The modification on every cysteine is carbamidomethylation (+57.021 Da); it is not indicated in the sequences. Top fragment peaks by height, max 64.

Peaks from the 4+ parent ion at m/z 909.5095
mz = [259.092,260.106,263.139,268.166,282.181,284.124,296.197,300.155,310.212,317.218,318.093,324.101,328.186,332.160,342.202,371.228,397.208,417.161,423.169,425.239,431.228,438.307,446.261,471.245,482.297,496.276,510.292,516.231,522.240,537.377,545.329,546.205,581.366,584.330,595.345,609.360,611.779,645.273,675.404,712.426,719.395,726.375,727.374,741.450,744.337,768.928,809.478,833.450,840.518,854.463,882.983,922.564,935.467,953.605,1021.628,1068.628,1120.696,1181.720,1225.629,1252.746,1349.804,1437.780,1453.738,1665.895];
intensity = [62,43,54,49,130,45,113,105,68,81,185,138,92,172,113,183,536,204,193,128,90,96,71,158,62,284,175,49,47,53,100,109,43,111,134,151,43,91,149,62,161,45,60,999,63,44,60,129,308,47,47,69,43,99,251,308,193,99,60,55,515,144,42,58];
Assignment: LVEELKPLVVSDDVEVVYCVPAIDIVPVVEAVK
Confidence in the match: 99%
Modifications: only the fixed ones
Calculated mass: 3633.9831 Da
Explained intensity: 87%
Bond coverage: 22 of 32
Organism: Roseburia intestinalis
Neutral mass: 3634.009 Da
Order not shown by the fragments: L1-E3, S11-D13, V17-V20, P27-V28, A31-K33
Peaks accounted for:
y7	741.450
PAID internal	397.208
y13	1349.804
y8	840.518
y10	1068.628
PVVEA internal	496.276
b9	1021.628
VSDD internal	417.161
b10	1120.696
VYC internal	423.169
SDD internal	318.093
y7^2	371.228
PAIDI internal	510.292
b13^2	719.395
b4	471.245
PAIDIV internal	609.360
y13^2	675.404
b13	1437.780
YC internal	324.101
PVVEAV internal	595.345
PAI internal	282.181
b15^2	833.450
DIVP internal	425.239
VPV internal	296.197
b3	342.202
b5	584.330
AID internal	300.155
y5	545.329
y11	1181.720
y9	953.605
KPLV internal	438.307
VEV internal	328.186
y3	317.218
y4	446.261
b8	922.564
PLV internal	310.212
EE internal	259.092
b6	712.426
b7	809.478
b15	1665.895
y12	1252.746
VY internal	263.139
VPA internal	268.166
b16^2	882.983
VVYC internal	522.240
b14^2	768.928
CV internal	260.106

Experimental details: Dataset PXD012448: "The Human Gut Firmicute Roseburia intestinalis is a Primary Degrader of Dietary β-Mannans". Sample from Roseburia intestinalis L1-82. Sample conditions: strain: L1-82; genome: PRJNA30005; medium: YCFA with 0.5% glucose; time: mid-exponential phase. Proteins were digested with trypsin. MS2 spectra: HCD, acquired on Q Exactive.